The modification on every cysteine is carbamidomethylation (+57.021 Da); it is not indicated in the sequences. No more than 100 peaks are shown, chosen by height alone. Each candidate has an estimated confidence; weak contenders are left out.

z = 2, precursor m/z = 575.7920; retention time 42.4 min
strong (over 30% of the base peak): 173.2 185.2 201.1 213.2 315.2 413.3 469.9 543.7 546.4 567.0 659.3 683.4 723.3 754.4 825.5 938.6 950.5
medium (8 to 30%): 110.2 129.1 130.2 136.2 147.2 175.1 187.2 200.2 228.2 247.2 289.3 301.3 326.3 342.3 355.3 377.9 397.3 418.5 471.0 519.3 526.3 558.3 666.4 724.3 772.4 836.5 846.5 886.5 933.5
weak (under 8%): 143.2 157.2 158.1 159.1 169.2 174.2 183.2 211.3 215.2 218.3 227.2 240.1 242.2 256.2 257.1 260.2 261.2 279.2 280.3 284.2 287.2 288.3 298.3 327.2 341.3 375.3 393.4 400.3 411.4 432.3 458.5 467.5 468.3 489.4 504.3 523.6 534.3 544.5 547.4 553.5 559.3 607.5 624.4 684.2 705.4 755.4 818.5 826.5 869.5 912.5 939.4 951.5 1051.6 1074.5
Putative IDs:
  SLNLGM(+15.99)TEAAK (confidence 99%)
Mods: oxidation on M6
Calculated monoisotopic mass: 1149.5700 Da
Matched intensity: 32%
Cleavages seen: 8 of 10
Peak assignments: 173.2 a2, 723.3 y7, 201.1 b2, 567.0 prec-18^2, 315.2 b3, 950.5 y9, 200.2 y2-18, 836.5 y8, 129.1 y1-18, 147.2 y1, 933.5 b9, 519.3 y5, 724.3 y7+i, 666.4 y6, 289.3 y3, 468.3 b5-17, 183.2 b2-18, 951.5 y9+i, 218.3 y2, 411.4 b4-17, 260.2 y5^2, 818.5 y8-18, 287.2 a3

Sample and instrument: Recorded for this sample: organism: Salmonella enterica serovar Typhimurium; material: cells; medium: M9CA medium with glucose. Digestion: trypsin. Instrument | Orbitrap Fusion Lumos. Fragment m/z values are accurate only to about 0.5.